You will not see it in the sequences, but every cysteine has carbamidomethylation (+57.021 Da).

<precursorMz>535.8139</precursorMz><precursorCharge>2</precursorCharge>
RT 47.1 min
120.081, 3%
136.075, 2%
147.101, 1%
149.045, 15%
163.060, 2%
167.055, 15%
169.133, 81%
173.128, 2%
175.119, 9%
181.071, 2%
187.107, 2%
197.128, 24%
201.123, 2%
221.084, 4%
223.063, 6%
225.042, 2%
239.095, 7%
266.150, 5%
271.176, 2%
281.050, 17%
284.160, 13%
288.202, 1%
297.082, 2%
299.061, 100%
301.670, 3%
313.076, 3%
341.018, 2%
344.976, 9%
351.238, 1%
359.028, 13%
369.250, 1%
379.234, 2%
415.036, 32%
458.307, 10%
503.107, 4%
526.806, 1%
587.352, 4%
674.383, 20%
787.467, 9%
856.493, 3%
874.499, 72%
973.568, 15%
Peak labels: 169.133 a2; 173.128 int(SL-28); 175.119 y1; 187.107 int(VS); 197.128 b2; 201.123 int(SL); 266.150 b3-18; 271.176 y2-17; 284.160 b3; 288.202 y2; 379.234 b4-18; 458.307 y4; 526.806 precursor-18^2; 587.352 y5; 674.383 y6; 787.467 y7; 856.493 y8-18; 874.499 y8; 973.568 y9
Top hit: PVSLSEGLLR
P(correct): 99%
Mods: none | Precursor error: +0.1 ppm | Bonds covered: 8 of 9 | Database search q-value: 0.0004 | Taxon: Mus musculus | Observed mass: 1069.613 Da

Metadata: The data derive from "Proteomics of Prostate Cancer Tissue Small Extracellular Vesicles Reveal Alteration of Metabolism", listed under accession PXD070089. Sample organism: Mus musculus. Conditions of this sample: material: prostate tissue small extracellular vesicles; extract: ultracentrifugation with iodixanol density cushion. Enzymatic digestion was performed using trypsin. Precursors were fragmented using HCD; instrument: Q Exactive HF.